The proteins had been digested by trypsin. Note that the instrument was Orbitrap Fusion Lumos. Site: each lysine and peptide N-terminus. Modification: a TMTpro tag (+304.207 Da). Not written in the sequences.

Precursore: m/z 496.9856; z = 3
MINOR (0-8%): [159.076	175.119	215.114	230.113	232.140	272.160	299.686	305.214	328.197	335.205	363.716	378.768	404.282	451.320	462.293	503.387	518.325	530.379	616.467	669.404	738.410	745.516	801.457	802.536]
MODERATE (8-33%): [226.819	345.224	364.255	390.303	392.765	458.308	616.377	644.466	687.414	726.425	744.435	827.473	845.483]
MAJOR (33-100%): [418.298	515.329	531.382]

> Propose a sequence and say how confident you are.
{"ILITGATGLIGR": "secure, 99%"}

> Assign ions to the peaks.
ion	m/z
int(TG)	159.076
y1	175.119
y2-NH3	215.114
int(TGA)	230.113
y2	232.140
int(ITG)	272.160
y6-H2O++	299.686
intact tag	305.214
y3-NH3	328.197
y7-H2O++	335.205
y3	345.224
y8-H2O++	363.716
a1	390.303
b1	418.298
y4	458.308
a2	503.387
y5	515.329
b2	531.382
y6	616.377
a3	616.467
b3	644.466
y7-H2O	669.404
y7	687.414
y8-H2O	726.425
y8	744.435
b4	745.516
b5	802.536
y9-H2O	827.473
y9	845.483

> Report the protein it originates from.
Cell division inhibitor SULA (sulA, Q6ML18), residues 3 to 14.

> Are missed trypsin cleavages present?
None were missed.

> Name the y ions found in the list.
y1, y2, y3, y4, y5, y6, y7, y8 and y9.

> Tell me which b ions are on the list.
b1, b2, b3, b4 and b5.